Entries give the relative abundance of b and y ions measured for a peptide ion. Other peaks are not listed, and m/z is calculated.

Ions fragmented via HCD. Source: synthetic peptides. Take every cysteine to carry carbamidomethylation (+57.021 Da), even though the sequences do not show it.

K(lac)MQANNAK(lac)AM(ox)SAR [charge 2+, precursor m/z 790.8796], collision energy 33
175.1190: 53% [y1]
246.1561: 13% [y2]
332.1638: 85% [b2]
333.1881: 42% [y3]
460.2224: 100% [b3]
480.2235: 23% [y4]
531.2595: 13% [b4]
551.2606: 81% [y5]
551.2715: 81% [b9++]
751.3767: 67% [y6]
822.4138: 55% [y7]
936.4567: 41% [y8]
1050.4996: 93% [y9]
1121.5367: 82% [y10]
1249.5953: 80% [y11]

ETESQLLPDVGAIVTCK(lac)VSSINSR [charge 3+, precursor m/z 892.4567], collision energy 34
175.1190: 28% [y1]
231.0975: 12% [b2]
262.1510: 11% [y2]
376.1939: 37% [y3]
489.2780: 20% [y4]
575.2308: 8% [b5]
576.3100: 39% [y5]
663.3420: 100% [y6]
688.3148: 27% [b6]
762.4105: 75% [y7]
801.3989: 27% [b7]
962.5266: 34% [y8]
1112.5470: 10% [b10]
1169.5685: 5% [b11]
1240.6056: 13% [b12]
1563.8159: 4% [y14]

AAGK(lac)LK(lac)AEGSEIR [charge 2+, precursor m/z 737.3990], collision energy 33
143.0815: 11% [b2]
175.1190: 29% [y1]
200.1030: 6% [b3]
288.2030: 17% [y2]
400.2191: 29% [b4]
417.2456: 3% [y3]
504.2776: 3% [y4]
513.3031: 6% [b5]
537.7931: 3% [y9++]
561.2991: 30% [y5]
637.8512: 3% [y10++]
666.3619: 28% [y11++]
690.3417: 37% [y6]
713.4192: 6% [b6]
761.3788: 96% [y7]
961.4949: 100% [y8]
1074.5790: 86% [y9]
1274.6951: 3% [y10]
1331.7166: 13% [y11]